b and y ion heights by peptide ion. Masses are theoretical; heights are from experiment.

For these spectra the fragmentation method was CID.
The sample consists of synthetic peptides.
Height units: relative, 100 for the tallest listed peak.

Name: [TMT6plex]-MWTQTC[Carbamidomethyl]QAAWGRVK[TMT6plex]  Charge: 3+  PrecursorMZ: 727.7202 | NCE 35
(344.737 4) [y4++]  (361.211 21) [b1]  (376.276 31) [y1]  (437.777 4) [y5++]  (473.295 21) [y6++]
(475.344 21) [y2]  (508.814 8) [y7++]  (547.290 19) [b2]  (572.843 10) [y8++]  (631.445 6) [y3]
(648.338 13) [b3]  (652.858 12) [y9++]  (688.467 21) [y4]  (703.382 27) [y10++]  (767.411 21) [y11++]
(776.396 23) [b4]  (817.935 60) [y12++]  (853.908 31) [b12++]  (874.546 15) [y5]  (877.444 12) [b5]
(903.443 17) [b13++]  (910.975 100) [y13++]  (945.583 13) [y6]  (1016.620 10) [y7]  (1037.475 4) [b6]
(1144.679 4) [y8]  (1165.533 6) [b7]  (1236.570 6) [b8]  (1304.709 2) [y9]  (1307.607 10) [b9]
(1405.757 2) [y10]

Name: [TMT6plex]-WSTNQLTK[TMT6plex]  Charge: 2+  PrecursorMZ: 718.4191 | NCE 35
(359.737 2) [y4++]  (376.276 48) [y1]  (416.250 44) [b1]  (416.758 7) [y5++]  (477.323 51) [y2]
(503.282 25) [b2]  (510.798 2) [y7++]  (590.407 38) [y3]  (604.329 18) [b3]  (832.509 32) [y5]
(846.431 42) [b5]  (933.557 36) [y6]  (959.515 42) [b6]  (1020.589 100) [y7]  (1060.562 33) [b7]

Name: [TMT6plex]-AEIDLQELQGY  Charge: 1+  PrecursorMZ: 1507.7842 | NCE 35
(430.250 3) [b2]  (543.334 6) [b3]  (658.361 56) [b4]  (771.445 21) [b5]  (899.504 42) [b6]
(1028.546 79) [b7]  (1141.630 77) [b8]  (1269.689 100) [b9]  (1326.710 34) [b10]

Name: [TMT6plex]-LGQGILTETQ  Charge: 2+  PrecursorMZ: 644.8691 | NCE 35
(248.124 45) [y2]  (343.254 22) [b1]  (377.167 16) [y3]  (400.276 6) [b2]  (478.214 42) [y4]
(528.334 15) [b3]  (585.356 12) [b4]  (591.298 64) [y5]  (698.440 69) [b5]  (704.383 2) [y6]
(761.404 10) [y7]  (811.524 84) [b6]  (889.463 3) [y8]  (912.572 51) [b7]  (946.484 21) [y9]
(1041.614 100) [b8]  (1142.662 77) [b9]

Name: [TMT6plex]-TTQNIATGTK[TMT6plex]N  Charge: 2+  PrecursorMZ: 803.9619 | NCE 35
(331.218 8) [b1]  (432.266 5) [b2]  (490.319 5) [y2]  (524.303 4) [y8++]  (560.324 13) [b3]
(588.333 4) [y9++]  (591.366 12) [y3]  (638.857 3) [y10++]  (648.388 25) [y4]  (674.367 32) [b4]
(737.935 47) [b10++]  (749.435 30) [y5]  (787.451 100) [b5]  (820.473 36) [y6]  (858.488 27) [b6]
(933.557 13) [y7]  (959.536 14) [b7]  (1016.557 4) [b8]  (1047.600 17) [y8]  (1117.605 8) [b9]
(1175.658 6) [y9]  (1276.706 13) [y10]